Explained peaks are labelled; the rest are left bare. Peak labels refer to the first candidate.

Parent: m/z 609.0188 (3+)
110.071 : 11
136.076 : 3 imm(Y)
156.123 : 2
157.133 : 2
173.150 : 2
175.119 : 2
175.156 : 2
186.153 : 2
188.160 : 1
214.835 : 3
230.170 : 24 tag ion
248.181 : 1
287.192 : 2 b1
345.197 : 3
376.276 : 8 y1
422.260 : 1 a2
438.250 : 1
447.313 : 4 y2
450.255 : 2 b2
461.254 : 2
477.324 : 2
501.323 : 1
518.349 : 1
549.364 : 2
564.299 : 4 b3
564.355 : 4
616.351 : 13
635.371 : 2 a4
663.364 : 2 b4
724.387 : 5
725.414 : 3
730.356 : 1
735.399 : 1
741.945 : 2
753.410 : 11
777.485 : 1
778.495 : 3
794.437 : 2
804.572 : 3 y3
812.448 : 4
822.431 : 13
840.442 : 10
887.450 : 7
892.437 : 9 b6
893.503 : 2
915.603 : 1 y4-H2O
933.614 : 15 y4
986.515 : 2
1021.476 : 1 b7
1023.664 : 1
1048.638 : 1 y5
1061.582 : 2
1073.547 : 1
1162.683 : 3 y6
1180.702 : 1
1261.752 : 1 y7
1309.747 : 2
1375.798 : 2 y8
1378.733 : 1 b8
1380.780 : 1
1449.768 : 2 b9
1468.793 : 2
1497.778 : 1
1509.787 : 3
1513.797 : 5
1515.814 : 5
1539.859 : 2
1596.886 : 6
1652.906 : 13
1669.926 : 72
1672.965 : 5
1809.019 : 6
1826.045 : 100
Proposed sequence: [+229.1629]-GYNVNDEK[+229.1629]AK[+229.1629] 0.90
Elemental formula: C72[13C]12H136N17[15N]3O24 | Calculated mass: 1824.0350 Da | Bonds covered: 9 of 9 | Observed mass: 1824.035 Da | Order not fixed by the main ion series: none

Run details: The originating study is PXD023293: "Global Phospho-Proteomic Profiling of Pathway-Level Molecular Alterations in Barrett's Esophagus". This sample is of Homo sapiens origin. Recorded for this sample: material: esophageal biopsy; multiplexed: Barrett's esophagus, paired adjacent normal and non-Barrett's control biopsies. The digestion used trypsin. Instrument: Q Exactive HF-X. Processing: isotope clusters collapsed and converted to charge 1; other peaks left as measured.